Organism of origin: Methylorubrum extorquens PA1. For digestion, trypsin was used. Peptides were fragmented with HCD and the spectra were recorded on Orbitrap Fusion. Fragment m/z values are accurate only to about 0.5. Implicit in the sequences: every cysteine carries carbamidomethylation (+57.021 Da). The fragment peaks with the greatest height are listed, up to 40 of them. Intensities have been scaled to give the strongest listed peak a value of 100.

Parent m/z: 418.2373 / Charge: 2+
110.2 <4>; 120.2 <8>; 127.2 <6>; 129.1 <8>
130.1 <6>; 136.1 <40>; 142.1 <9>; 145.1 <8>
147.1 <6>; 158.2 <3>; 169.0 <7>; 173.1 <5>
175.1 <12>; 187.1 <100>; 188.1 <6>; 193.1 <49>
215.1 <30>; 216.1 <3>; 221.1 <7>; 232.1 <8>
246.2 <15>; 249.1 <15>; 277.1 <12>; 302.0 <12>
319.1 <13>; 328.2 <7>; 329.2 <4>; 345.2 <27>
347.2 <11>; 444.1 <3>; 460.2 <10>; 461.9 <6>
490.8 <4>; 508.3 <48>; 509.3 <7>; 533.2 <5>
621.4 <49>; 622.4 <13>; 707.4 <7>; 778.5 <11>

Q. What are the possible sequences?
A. DVLYLGR
Chance of being right: 99%

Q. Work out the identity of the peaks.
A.
mz,ion
136.1,imm Y
158.2,y1-NH3
175.1,y1
187.1,a2
215.1,b2
232.1,y2
345.2,y3
508.3,y4
509.3,y4 isotope
621.4,y5
622.4,y5 isotope